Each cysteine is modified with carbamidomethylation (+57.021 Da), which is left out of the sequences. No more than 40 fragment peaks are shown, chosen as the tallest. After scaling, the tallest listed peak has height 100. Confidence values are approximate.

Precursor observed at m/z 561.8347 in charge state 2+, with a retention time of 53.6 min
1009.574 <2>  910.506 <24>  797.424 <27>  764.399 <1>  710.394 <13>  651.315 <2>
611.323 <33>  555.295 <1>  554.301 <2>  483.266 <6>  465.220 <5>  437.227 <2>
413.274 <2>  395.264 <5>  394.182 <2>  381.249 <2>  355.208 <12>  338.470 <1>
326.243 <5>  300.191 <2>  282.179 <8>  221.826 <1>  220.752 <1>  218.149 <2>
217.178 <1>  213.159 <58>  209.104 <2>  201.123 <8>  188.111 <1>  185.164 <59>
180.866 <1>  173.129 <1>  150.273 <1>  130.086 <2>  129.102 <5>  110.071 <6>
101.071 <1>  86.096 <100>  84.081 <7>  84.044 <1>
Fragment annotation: 218.149 -> y2 +AK, 355.208 -> y3 +H, 483.266 -> y5 +GA, 554.301 -> y6 +A, 611.323 -> y7 +G, 710.394 -> y8 +V, 797.424 -> y9 +S, 910.506 -> y10 +I, 1009.574 -> y11 +V, 213.159 -> b2 +IV, 326.243 -> b3 +I, 413.274 -> b4 +S, 129.102 -> y1-H2O, 130.086 -> y1-NH3, 201.123 -> y2-NH3, 395.264 -> b4-H2O, 185.164 -> a2, 209.104 -> internal-AH, 282.179 -> internal-VIS-H2O, 300.191 -> internal-VIS, 84.081 -> imm K-NH3, 86.096 -> imm L/I, 110.071 -> imm H
Peptide matches:
* IVISVGAGAHAK - high, 99%
Calculated monoisotopic mass: 1121.6557 Da; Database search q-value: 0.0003; Protein match: Large ribosomal subunit protein uL5 (rplE, P56033); Residues the ladder does not order: G8-A9, A11-K12

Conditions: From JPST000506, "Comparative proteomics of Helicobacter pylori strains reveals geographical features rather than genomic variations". Sample conditions: organism: Helicobacter pylori. The digesting enzyme was trypsin.